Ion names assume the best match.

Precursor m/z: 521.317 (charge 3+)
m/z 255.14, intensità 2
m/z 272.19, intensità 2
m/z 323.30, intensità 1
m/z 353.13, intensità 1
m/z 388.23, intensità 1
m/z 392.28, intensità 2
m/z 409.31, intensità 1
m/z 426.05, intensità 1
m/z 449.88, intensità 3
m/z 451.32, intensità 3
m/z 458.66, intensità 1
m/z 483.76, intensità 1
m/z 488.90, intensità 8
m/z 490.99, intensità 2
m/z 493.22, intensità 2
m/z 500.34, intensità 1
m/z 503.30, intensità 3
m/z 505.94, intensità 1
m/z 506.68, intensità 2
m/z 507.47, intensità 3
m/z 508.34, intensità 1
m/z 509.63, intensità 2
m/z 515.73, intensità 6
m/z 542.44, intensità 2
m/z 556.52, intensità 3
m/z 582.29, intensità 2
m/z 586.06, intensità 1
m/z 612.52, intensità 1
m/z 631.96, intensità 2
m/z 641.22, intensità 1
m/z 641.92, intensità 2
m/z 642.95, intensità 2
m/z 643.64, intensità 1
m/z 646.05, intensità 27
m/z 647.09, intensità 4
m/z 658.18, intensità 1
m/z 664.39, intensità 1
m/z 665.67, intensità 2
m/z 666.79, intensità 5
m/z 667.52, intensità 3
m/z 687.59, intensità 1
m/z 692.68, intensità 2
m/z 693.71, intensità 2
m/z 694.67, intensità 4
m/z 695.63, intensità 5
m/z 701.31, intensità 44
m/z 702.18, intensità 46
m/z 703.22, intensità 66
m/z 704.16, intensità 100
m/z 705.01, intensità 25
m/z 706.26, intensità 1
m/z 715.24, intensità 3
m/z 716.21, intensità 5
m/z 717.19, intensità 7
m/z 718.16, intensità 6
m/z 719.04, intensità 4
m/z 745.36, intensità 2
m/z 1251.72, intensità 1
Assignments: 272.19 = y2; 704.16 = y3; 745.36 = b3; 646.05 = b5^2; 694.67 = b6^2; 255.14 = y2-NH3; 705.01 = y3 isotope
Rank 1: (tmtpro)-YNYLK(tmtpro)PR (prob. 98%)
Formula: C61[13C]14H118N14[15N]4O17
Calculated mass: 1560.9273 Da
Intensity explained: 37%
Backbone bonds with an ion: 4 of 6
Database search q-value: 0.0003
Protein: ATP synthase F(0) complex subunit e, mitochondrial (ATP5ME, P56385)
Protein positions: 30-36
Species: Homo sapiens
Residues the ladder does not order: Y1-Y3

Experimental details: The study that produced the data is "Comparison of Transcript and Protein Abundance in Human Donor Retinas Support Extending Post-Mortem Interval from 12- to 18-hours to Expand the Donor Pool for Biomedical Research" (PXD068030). Taxon: Homo sapiens. The sample: material: retina (macular punch inferior to fovea); mixed in multiplex: post-mortem interval 12 h and 18 h, 7 donors; fraction: high pH fraction 27% acetonitrile. Digestion enzyme: trypsin. Mass spectrometer: Orbitrap Eclipse. Fragmentation method: CID. Fragment masses are of low resolution, good to about 0.5 m/z.